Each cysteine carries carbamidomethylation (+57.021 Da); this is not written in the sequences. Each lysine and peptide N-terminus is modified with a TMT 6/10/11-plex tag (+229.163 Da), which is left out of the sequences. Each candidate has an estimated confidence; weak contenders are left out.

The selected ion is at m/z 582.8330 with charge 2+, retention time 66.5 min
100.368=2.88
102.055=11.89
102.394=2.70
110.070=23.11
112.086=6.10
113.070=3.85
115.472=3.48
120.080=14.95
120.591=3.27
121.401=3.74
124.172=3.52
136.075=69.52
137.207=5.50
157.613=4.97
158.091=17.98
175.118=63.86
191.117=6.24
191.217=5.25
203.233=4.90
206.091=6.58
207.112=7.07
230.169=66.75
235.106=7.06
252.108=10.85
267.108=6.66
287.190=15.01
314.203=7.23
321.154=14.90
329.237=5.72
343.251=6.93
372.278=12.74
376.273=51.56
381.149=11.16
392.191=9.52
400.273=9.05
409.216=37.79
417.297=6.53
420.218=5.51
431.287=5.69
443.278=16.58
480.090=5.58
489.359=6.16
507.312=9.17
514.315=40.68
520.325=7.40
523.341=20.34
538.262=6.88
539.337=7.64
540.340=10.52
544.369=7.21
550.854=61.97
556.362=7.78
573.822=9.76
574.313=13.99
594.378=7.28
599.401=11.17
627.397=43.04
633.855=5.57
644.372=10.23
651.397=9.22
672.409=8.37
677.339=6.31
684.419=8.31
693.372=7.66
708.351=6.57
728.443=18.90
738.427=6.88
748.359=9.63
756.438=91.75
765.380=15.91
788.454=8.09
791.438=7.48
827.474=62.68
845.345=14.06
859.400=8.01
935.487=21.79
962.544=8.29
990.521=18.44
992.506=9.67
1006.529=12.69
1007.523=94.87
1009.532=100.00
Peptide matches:
1. GINLEAYR (very strong)
Modified residues: only the fixed ones; Molecular formula: C49[13C]4H86N13[15N]O15; Theoretical neutral mass: 1163.6502 Da; Mass error: +1.1 ppm; Cleavages seen: 7 of 7; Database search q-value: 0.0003; From protein: NAD(P)(+)--arginine ADP-ribosyltransferase (ART4, A0ABI7ZUT4); Protein positions: 191-198; Taxon: Felis catus; Precursor neutral mass: 1163.651 Da; Order taken from the database: none
Matched peaks: 102.055 Imm-E, 112.086 Imm-R-NH3, 136.075 Imm-Y, 158.091 y1-NH3, 175.118 y1, 230.169 cleaved tag, 287.190 b1, 321.154 y2-NH3, 372.278 a2, 392.191 y3-NH3, 400.273 b2, 409.216 y3, 514.315 b3, 538.262 y4, 573.822 prec-H2O²⁺, 574.313 prec-NH3²⁺, 599.401 a4, 627.397 b4, 728.443 a5, 738.427 b5-H2O, 748.359 y6-NH3, 756.438 b5, 765.380 y6, 827.474 b6

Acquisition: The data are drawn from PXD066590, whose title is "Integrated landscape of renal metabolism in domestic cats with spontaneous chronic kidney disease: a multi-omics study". Organism: Felis catus. The sample: material: kidney cortex. Digest: trypsin. MS instrument: Orbitrap Fusion Lumos.